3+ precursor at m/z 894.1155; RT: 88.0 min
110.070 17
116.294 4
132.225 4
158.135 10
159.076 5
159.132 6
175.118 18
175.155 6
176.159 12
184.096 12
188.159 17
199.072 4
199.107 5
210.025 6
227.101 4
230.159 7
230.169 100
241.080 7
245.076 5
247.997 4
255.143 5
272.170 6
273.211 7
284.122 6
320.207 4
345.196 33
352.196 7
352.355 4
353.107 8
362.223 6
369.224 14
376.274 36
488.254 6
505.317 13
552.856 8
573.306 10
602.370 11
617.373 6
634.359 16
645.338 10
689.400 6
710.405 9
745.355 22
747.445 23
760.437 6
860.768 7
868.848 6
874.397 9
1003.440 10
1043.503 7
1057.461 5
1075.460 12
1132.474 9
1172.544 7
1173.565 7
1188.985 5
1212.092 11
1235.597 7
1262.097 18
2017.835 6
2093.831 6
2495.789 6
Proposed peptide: (tmt)-DK(succ)GDEEEEGEEK(tmt)LEEK(tmt) (0.90)
Molecular formula: C104[13C]12H185N22[15N]3O46
Calculated mass: 2679.3219 Da
Precursor mass error: +1.0 ppm
Explained intensity: 45%
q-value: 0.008
From protein: Calnexin (CANX, P27824)
Protein positions: 536-551
Taxon: Homo sapiens
Order not fixed by the main ion series: G3-D4, G9-E10
Fragment annotation: 376.274: y1 | 505.317: y2 | 634.359: y3 | 747.445: y4 | 552.856: y5++ | 617.373: y6++ | 710.405: y8++ | 345.196: b1 | 573.306: b2 | 745.355: b4 | 874.397: b5 | 1003.440: b6 | 1132.474: b7 | 230.169: intact tag

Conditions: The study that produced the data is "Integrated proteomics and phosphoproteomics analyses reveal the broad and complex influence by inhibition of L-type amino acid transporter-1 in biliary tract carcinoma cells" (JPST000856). Source species: Homo sapiens. Sample details: strain: KKU-213; material: biliary tract cancer cells; extract: whole proteome. Protein digestion was performed with trypsin. The spectra were recorded on Q Exactive.